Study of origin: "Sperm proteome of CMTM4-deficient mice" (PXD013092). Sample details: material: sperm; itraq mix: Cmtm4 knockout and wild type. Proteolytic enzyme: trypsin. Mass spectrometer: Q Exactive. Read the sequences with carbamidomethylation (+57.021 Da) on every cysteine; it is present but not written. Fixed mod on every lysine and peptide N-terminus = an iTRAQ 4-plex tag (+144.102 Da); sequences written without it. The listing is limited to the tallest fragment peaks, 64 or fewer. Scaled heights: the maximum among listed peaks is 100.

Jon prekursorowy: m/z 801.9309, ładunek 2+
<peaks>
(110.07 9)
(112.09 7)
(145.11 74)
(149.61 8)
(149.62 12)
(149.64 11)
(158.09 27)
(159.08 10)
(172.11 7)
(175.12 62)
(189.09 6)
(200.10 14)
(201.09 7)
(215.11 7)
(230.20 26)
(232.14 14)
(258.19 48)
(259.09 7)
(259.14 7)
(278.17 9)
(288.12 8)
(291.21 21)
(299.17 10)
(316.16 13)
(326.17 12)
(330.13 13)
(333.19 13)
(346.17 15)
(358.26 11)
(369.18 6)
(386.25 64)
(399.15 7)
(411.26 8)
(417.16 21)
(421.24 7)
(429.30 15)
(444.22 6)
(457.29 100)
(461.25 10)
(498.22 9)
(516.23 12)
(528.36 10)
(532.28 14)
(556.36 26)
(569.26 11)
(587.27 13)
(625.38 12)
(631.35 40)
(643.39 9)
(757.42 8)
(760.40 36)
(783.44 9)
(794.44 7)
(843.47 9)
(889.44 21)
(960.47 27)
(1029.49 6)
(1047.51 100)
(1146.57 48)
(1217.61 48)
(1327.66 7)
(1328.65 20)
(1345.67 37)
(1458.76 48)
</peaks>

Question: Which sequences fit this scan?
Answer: LQAVSAEEVAQTGR (very strong)

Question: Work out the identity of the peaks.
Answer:
112.09: R-NH3 immonium
145.11: whole tag
158.09: y_1-NH3+
159.08: int(SA)
172.11: int(QA-CO)
175.12: y_1+
200.10: int(QA)
201.09: int(AE)
215.11: y_2-NH3+
230.20: a_1+
232.14: y_2+
258.19: b_1+
259.09: int(EE)
288.12: int(SAE)
299.17: int(QAV)
316.16: y_3-NH3+
330.13: int(AEE)
333.19: y_3+
358.26: a_2+
386.25: b_2+
417.16: int(SAEE)
429.30: a_3+
444.22: y_4-NH3+
457.29: b_3+
461.25: y_4+
528.36: a_4+
532.28: y_5+
556.36: b_4+
625.38: b_5-H2O+
631.35: y_6+
643.39: b_5+
760.40: y_7+
843.47: b_7+
889.44: y_8+
960.47: y_9+
1029.49: y_10-H2O+
1047.51: y_10+
1146.57: y_11+
1217.61: y_12+
1327.66: y_13-H2O+
1328.65: y_13-NH3+
1345.67: y_13+